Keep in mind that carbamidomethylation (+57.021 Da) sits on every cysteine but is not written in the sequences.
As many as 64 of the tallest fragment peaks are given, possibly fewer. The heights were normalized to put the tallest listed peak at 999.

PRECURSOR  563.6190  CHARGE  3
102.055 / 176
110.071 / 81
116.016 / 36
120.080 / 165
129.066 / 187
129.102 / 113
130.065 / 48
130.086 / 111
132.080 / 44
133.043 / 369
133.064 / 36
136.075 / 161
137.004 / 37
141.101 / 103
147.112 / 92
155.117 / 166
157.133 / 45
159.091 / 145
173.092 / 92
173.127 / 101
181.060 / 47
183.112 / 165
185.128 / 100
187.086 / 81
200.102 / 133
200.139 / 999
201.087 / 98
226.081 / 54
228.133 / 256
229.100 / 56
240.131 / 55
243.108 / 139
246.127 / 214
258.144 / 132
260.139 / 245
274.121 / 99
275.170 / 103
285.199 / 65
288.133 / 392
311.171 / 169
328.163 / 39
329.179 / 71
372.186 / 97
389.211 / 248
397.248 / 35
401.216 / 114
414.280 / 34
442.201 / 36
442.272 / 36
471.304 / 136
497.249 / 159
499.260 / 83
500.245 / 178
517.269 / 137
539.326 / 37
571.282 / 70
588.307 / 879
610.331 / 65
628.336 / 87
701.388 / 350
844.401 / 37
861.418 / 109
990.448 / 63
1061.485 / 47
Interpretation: NITWLAECIAQNQK
Certainty: very strong
Other possibilities: nothing close
Formula: C73H117N21O23S | Source protein: V-type proton ATPase subunit (DASC09_005840, A0AAV5QF16) | Residues: 323-336 | Stretches of unproven order: N1-I2, W4-L5
Labelled peaks: y1 147.112, y2 275.170, y3 389.211, y4 517.269, y5 588.307, y6 701.388, y7 861.418, y8 990.448, y9 1061.485, b2 228.133, b3 329.179, b5 628.336, y1-H2O 129.102, y1-NH3 130.086, y2-NH3 258.144, y3-NH3 372.186, y4-H2O 499.260, y4-NH3 500.245, y5-NH3 571.282, y7-NH3 844.401, b3-H2O 311.171, b4-H2O 497.249, b5-H2O 610.331, a2 200.139, LA-CO internal 157.133, AE-CO internal 173.092, LA internal 185.128, AQ internal 200.102, AE internal 201.087, QN internal 243.108, CI-CO internal 246.127, TW-CO internal 260.139, CI internal 274.121, TW internal 288.133, ITW internal 401.216, AQNQ internal 442.201, imm E 102.055, imm C(cam) 133.043, imm W 159.091

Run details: Sample source (organism): Saccharomycopsis capsularis. Sample details: strain: CBS 5064; material: cells; treatment: sporulation conditions; medium: YM agar; time: 24 days at 25 °C. Proteolysis: trypsin. The instrument was Q Exactive. Where isotope peaks gave a fragment's charge, it was converted to its singly charged m/z.